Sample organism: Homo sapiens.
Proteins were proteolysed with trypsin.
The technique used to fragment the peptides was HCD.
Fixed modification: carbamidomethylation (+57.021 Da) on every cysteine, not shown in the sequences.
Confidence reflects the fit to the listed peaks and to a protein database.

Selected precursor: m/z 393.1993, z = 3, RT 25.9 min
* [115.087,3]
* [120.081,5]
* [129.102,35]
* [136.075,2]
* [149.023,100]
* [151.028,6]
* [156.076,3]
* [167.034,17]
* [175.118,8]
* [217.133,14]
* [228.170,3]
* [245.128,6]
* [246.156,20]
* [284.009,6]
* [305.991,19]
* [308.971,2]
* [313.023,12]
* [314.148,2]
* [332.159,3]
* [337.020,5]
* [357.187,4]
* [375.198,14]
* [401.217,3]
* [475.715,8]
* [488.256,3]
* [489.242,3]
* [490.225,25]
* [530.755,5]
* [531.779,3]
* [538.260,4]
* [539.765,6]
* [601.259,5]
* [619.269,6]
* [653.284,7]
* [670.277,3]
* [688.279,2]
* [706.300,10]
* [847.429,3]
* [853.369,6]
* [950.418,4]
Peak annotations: 175.12 is y1 +R | 246.16 is y2 +A | 375.20 is y3 +E | 490.23 is y4 +N(deam) | 619.27 is y5 +E | 706.30 is y6 +S | 853.37 is y7 +F | 950.42 is y8 +P | 475.72 is y8 2+ | 539.77 is y9 2+ +K | 228.17 is b2 +VK | 357.19 is y3-H2O | 601.26 is y5-H2O | 530.76 is y9-H2O 2+ | 314.15 is int. PFS-H2O | 332.16 is int. PFS | 120.08 is immonium F
Best match: VKPFSEN(deam)EAR
Estimated probability: 99%
PTMs: deamidation on N7 | Molecular formula: C51H80N14O18 | Calculated mass: 1176.5775 Da | Share of listed intensity explained: 34% | Bond coverage: 9 of 9 | Protein: Serine/threonine-protein kinase PLK4 (PLK4, O00444) | Residues: 105-114 | Protein's organism: Homo sapiens | Neutral mass: 1176.576 Da